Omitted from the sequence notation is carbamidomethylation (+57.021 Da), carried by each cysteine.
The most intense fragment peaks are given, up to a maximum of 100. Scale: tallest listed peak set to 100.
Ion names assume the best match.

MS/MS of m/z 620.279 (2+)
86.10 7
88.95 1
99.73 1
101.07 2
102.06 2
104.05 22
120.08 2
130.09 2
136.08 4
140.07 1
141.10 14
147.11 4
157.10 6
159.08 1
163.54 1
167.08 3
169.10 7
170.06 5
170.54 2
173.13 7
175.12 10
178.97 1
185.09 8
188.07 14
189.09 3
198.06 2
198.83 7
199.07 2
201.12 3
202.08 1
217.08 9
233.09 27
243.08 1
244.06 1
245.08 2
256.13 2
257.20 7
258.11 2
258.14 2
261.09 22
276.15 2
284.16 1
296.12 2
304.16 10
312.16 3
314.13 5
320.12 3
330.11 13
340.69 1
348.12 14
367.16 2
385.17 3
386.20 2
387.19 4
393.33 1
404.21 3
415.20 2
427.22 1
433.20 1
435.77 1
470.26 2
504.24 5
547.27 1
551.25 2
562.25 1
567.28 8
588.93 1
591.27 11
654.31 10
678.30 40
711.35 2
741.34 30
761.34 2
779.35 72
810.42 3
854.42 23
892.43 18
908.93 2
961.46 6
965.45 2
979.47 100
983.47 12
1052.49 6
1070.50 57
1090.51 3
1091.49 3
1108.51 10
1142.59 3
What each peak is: imm(L/I) 86.10; imm(E) 102.06; imm(M) 104.05; internal SA 159.08; internal SL-CO 173.13; y1+ 175.12; internal TS 189.09; internal ES-H2O 199.07; internal SL 201.12; internal ES 217.08; a2+ 233.09; b2-H2O+ 243.08; b2+ 261.09; y2+ 304.16; a3+ 320.12; b3-H2O+ 330.11; b3+ 348.12; y3+ 433.20; y4+ 504.24; b5+ 562.25; y5+ 591.27; y6+ 678.30; y7-H2O+ 761.34; y7+ 779.35; y8+ 892.43; y9-H2O+ 961.46; y9+ 979.47; y10-H2O+ 1090.51; y10+ 1108.51
Peptide call: MESLTSSAEER (99%)
Calculated mass: 1238.5449 Da
Cleavages seen: 10 of 10
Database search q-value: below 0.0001
Protein match: Uncharacterized protein (A0A5K4F3J6)
Taxon: Schistosoma mansoni
Looks chimeric with: APSELSSYQEK, 2+, precursor 619.80. Ions: y1+ 147.11; b2+ 169.10; b3+ 256.13; y2+ 276.15; b4+ 385.17; y3+ 404.21; y4+ 567.28; y5+ 654.31; y6+ 741.34; y7+ 854.42; y8+ 983.47; y9+ 1070.50

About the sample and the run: Source organism: Schistosoma mansoni. Experimental condition: material: esophageal fragment of adult worm; time: adult, 45 days after mouse infection. Enzyme: trypsin. Note that the instrument was Q Exactive HF.